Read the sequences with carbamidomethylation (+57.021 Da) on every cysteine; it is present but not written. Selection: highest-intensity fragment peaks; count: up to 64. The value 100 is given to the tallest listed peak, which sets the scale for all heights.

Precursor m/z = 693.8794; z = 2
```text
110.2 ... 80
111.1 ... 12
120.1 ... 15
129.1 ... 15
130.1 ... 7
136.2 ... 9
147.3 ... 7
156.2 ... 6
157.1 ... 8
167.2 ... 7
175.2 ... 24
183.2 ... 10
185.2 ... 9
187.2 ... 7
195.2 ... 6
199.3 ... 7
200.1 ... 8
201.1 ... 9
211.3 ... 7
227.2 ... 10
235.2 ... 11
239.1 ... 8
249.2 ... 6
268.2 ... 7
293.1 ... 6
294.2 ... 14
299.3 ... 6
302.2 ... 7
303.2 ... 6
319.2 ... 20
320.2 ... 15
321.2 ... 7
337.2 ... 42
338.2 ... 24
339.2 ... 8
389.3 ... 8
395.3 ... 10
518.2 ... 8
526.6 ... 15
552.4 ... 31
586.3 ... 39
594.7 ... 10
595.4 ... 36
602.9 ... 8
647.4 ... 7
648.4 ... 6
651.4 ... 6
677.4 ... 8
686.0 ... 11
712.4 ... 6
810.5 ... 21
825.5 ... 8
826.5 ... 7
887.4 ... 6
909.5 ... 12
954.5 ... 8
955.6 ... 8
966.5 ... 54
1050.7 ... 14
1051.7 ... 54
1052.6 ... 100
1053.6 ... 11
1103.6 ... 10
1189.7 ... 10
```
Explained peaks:
ion	m/z
y1	175.2
y8	1050.7
y9(2+)	594.7
b2	200.1
b3	337.2
b7(2+)	395.3
y1-H2O	157.1
b2-NH3	183.2
b3-H2O	319.2
immonium H	110.2
immonium F	120.1
immonium Y	136.2
Leading candidate: AQHPEILLFYR
Chance of being right: 98%
Calculated mass: 1385.7456 Da
Backbone bonds with an ion: 4 of 10
Precursor neutral mass: 1385.744 Da
Order taken from the database: A1-Q2, P4-L7, L8-Y10

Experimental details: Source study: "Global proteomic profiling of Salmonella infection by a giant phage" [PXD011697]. The sample: organism: Salmonella enterica serovar Typhimurium; material: cells; medium: M9CA medium with glucose. The sample was digested using trypsin. Instrument: Orbitrap Fusion Lumos. Expect fragment mass errors of up to 0.5 m/z.